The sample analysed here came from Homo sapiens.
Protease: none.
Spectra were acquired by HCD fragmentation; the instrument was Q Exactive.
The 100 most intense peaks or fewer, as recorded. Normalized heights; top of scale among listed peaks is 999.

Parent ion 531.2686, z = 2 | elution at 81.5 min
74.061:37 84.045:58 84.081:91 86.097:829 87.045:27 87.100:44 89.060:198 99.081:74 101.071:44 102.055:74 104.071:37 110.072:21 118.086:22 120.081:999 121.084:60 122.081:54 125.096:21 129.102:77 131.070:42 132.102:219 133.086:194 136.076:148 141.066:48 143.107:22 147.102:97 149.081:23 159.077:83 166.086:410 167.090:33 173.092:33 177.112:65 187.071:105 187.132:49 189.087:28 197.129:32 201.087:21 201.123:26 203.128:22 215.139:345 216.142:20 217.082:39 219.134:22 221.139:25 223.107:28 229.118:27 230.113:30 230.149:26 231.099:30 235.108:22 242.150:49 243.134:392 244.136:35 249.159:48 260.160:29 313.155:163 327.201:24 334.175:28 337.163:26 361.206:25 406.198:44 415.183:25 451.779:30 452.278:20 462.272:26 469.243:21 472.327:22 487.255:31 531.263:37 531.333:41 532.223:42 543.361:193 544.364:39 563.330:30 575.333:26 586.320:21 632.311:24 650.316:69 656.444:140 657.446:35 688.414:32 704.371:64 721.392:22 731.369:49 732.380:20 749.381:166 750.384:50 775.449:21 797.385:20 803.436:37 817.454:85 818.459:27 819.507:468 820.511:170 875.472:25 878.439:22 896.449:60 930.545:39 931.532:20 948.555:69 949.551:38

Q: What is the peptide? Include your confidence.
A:
1) GETKAYVFF 99%

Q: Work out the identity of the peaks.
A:
- 166.086: y1
- 313.155: y2
- 875.472: y7
- 187.071: b2
- 487.255: b5
- 650.316: b6
- 749.381: b7
- 896.449: b8
- 469.243: b5-H2O
- 632.311: b6-H2O
- 731.369: b7-H2O
- 878.439: b8-H2O
- 159.077: a2
- 721.392: a7
- 334.175: internal-AYV
- 462.272: internal-KAYV
- 74.061: Imm-T
- 84.045: Imm-E-H2O
- 84.081: Imm-K-NH3
- 102.055: Imm-E
- 120.081: Imm-F
- 136.076: Imm-Y
- 121.084: Imm-F M+1
- 167.090: y1 M+1
- 750.384: b7 M+1
Further peaks fit a co-eluting peptide: LEYIARAIL [z=2] - y1 132.102, b2 243.134, b3 406.198, y4 472.327, y5 543.361, y6 656.444, b7 817.454, y7 819.507, b8 930.545, y8 948.555